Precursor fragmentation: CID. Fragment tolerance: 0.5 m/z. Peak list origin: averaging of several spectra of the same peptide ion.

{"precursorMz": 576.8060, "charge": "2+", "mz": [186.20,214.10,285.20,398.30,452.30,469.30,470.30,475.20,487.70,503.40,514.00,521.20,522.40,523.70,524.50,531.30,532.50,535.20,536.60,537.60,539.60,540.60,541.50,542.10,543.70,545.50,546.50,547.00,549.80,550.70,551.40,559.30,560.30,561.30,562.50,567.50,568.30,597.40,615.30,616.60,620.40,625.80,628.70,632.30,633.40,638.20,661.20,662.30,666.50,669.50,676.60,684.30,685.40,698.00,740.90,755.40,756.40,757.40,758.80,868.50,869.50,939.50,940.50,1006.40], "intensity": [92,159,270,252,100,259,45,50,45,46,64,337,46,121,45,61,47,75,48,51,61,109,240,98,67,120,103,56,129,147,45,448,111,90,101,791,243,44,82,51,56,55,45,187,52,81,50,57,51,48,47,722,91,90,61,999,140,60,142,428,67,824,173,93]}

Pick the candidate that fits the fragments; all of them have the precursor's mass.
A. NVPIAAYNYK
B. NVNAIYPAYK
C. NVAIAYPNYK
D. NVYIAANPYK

C

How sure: 0.99
What each peak is: y6 755.40, y8 939.50, p-18^2 567.50, y5 684.30, y7 868.50, y4 521.20, b3 285.20, b5 469.30, b4 398.30, b6 632.30, y8 isotope 940.50, b2 214.10, y6 isotope 756.40, b5-17 452.30, b9 1006.40, a2 186.20, y5 isotope 685.40, b6-17 615.30, y7 isotope 869.50, b6 isotope 633.40